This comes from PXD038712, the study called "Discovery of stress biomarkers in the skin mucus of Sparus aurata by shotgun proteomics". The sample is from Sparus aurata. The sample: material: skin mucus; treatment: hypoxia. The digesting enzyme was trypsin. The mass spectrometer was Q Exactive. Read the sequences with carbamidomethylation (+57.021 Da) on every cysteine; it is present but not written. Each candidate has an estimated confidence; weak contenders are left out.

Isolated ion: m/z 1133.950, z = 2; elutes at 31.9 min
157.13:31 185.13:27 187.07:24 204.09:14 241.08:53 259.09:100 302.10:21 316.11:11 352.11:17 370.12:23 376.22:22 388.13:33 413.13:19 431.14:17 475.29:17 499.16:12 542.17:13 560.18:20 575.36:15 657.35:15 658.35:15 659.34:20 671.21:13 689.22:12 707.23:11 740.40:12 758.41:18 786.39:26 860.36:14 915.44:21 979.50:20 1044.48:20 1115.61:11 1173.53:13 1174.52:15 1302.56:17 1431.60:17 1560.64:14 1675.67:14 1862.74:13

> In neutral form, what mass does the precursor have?
Evaluating 2 × (m/z − 1.00728) gives 2265.885 Da.

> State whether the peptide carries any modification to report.
The answer is no.

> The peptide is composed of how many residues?
19 amino acid residues.

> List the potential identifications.
- AISQKEEEEEEEEDGEEEE | 0.99

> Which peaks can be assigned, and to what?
[(707.23, "y6"), (185.13, "b2"), (657.35, "b6"), (786.39, "b7"), (915.44, "b8"), (1044.48, "b9"), (1173.53, "b10"), (1302.56, "b11"), (1431.60, "b12"), (1560.64, "b13"), (1675.67, "b14"), (259.09, "y2-H2O"), (388.13, "y3-H2O"), (689.22, "y6-H2O"), (157.13, "a2"), (187.07, "int(GE)"), (302.10, "int(EDG)"), (316.11, "int(GEE)"), (431.14, "int(EEDG)"), (1174.52, "b10 M+1")]

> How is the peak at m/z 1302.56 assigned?
m/z 1302.56 is due to b11, that is, the first 11 residues (AISQKEEEEEE), charge 1+.

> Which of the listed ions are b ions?
b2, b6, b7, b8, b9, b10, b11, b12, b13 and b14.

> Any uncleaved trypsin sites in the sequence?
It contains 1, located after K5.

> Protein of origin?
Interferon-induced protein 35 (IFI35, A0A671X926), residues 363 to 381.